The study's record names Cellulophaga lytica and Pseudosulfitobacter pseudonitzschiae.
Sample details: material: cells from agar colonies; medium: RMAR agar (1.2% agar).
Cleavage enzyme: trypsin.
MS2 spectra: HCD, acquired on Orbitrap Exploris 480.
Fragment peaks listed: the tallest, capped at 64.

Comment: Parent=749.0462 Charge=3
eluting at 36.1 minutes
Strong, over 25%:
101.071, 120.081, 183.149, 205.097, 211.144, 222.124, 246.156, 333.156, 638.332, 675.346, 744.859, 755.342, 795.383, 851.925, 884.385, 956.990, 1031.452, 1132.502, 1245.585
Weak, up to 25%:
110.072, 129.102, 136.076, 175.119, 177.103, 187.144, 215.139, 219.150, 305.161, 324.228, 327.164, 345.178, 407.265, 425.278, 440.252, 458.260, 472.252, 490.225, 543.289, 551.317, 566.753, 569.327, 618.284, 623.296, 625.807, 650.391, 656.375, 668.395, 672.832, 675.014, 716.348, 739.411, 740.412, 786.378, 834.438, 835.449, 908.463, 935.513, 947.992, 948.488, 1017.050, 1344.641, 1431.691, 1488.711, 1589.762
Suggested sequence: FGQPLITGSVLTFEHQEDAR
Est. probability: 99%
Could also be: none found
Calculated monoisotopic mass: 2244.1175 Da
Mass error: -0.3 ppm
Bonds covered: 17 of 19
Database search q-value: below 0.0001
Source protein: Phosphoribosylformylglycinamidine synthase (purL, F0RIM6)
Protein's organism: Cellulophaga lytica
Observed mass: 2244.117 Da
Fragment annotation: 101.071 is immonium Q | 110.072 is immonium H | 120.081 is immonium F | 175.119 is y1+ | 177.103 is a2+ | 183.149 is internal PL-CO | 187.144 is internal IT-CO | 205.097 is b2+ | 211.144 is internal PL | 215.139 is internal IT | 246.156 is y2+ | 305.161 is a3+ | 324.228 is internal PLI | 333.156 is b3+ | 345.178 is internal TGSV | 425.278 is internal PLIT | 490.225 is y4+ | 543.289 is b5+ | 566.753 is y9++ | 569.327 is internal PLITGS | 618.284 is y5+ | 623.296 is y10++ | 638.332 is y17+++ | 656.375 is b6+ | 672.832 is y11++ | 716.348 is y12++ | 739.411 is b7-H2O+ | 744.859 is y13++ | 755.342 is y6+ | 786.378 is y14-H2O++ | 795.383 is y14++ | 851.925 is y15++ | 884.385 is y7+ | 908.463 is y16++ | 947.992 is y17-H2O++ | 948.488 is y17-NH3++ | 956.990 is y17++ | 1031.452 is y8+ | 1132.502 is y9+ | 1245.585 is y10+ | 1431.691 is y12+ | 1488.711 is y13+ | 1589.762 is y14+